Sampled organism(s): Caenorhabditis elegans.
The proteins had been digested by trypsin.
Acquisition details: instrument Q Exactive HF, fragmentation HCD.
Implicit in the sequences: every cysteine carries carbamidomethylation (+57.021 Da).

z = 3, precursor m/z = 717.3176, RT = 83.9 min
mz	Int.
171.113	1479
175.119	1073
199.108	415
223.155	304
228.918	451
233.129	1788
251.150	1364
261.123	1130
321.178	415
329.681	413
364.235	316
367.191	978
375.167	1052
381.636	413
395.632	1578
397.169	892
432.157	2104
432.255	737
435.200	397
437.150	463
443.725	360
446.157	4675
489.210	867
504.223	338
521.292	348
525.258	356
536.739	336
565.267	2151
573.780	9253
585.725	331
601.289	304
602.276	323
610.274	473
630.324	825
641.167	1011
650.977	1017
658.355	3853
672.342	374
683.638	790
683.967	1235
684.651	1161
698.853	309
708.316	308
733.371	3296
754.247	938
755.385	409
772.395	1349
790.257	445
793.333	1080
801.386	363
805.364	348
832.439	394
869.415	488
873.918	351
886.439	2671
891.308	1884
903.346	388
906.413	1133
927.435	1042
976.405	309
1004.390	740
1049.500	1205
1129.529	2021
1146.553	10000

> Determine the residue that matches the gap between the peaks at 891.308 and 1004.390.
The step is 113.082; leucine or isoleucine (L/I) has residue mass 113.084 and matches it.

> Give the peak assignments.
171.113 -> a_2, 175.119 -> y_1, 199.108 -> b_2, 223.155 -> IH-CO internal, 233.129 -> PY-CO internal, 251.150 -> IH internal, 261.123 -> PY internal, 329.681 -> y_5²⁺, 364.235 -> IHI internal, 375.167 -> PYN internal, 397.169 -> b_7-H3PO4²⁺, 432.255 -> y_3, 437.150 -> b_7-H2O²⁺, 443.725 -> y_7²⁺, 446.157 -> b_7²⁺, 489.210 -> PYNN internal, 525.258 -> y_8²⁺, 565.267 -> y_9-NH3²⁺, 573.780 -> y_9²⁺, 630.324 -> y_10²⁺, 641.167 -> b_5, 658.355 -> y_5, 683.638 -> y_16³⁺, 683.967 -> y_16³⁺ isotope, 684.651 -> prec-H3PO4³⁺, 698.853 -> y_11²⁺, 754.247 -> b_6, 755.385 -> y_12²⁺, 772.395 -> y_6, 790.257 -> PCS(ph)DIH internal, 793.333 -> b_7-H3PO4, 869.415 -> y_7-NH3, 886.439 -> y_7, 891.308 -> b_7, 906.413 -> b_8-H3PO4, 927.435 -> y_15-H3PO4²⁺, 1004.390 -> b_8, 1049.500 -> y_8, 1129.529 -> y_9-NH3, 1146.553 -> y_9

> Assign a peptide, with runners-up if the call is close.
TPCS(ph)DIHIPYNNPEKER
Assignment confidence: fairly high